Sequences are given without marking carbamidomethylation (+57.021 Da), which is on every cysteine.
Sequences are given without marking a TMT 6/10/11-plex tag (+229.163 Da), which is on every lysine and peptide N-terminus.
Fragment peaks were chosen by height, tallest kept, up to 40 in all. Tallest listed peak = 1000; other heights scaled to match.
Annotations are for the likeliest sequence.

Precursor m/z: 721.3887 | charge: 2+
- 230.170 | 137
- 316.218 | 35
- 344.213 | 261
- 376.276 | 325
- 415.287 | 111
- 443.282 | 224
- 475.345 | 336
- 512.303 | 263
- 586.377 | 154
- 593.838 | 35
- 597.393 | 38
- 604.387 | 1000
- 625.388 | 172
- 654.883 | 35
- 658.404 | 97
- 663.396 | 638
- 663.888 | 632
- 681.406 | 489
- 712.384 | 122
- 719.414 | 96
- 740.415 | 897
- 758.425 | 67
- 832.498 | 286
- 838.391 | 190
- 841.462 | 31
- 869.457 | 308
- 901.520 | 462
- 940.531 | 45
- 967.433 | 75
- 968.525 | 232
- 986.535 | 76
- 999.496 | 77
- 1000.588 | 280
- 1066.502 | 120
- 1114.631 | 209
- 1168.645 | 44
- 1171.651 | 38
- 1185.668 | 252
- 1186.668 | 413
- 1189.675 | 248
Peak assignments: 376.276 -> y(1)+, 475.345 -> y(2)+, 604.387 -> y(3)+, 719.414 -> y(4)+, 832.498 -> y(5)+, 999.496 -> y(6)+, 344.213 -> b(1)+, 443.282 -> b(2)+, 838.391 -> b(5)+, 967.433 -> b(6)+, 1066.502 -> b(7)+, 586.377 -> y(3)-H2O+, 901.520 -> y(6)-H3PO4+, 1000.588 -> y(7)-H3PO4+, 512.303 -> b(3)-H3PO4+, 625.388 -> b(4)-H3PO4+, 740.415 -> b(5)-H3PO4+, 869.457 -> b(6)-H3PO4+, 968.525 -> b(7)-H3PO4+, 316.218 -> a(1)+, 415.287 -> a(2)+, 712.384 -> precursor-H2O++, 230.170 -> whole tag
Possible identities:
1. NVS[Phospho]LDEVK: very strong, 99%
Theoretical neutral mass: 1440.7631 Da
Precursor mass error: -0.2 ppm
Source protein: Uncharacterized protein (PF3D7_0530300, C0H4G8)
Protein's organism: Plasmodium falciparum

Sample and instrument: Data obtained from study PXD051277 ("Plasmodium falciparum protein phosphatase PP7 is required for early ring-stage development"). Species sampled: Plasmodium falciparum 3D7. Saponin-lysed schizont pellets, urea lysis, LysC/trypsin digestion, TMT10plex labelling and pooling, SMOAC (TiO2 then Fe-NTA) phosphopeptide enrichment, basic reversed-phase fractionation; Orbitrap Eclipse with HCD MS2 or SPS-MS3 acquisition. The digesting enzyme was trypsin. Spectra were recorded on Orbitrap Eclipse using CID fragmentation.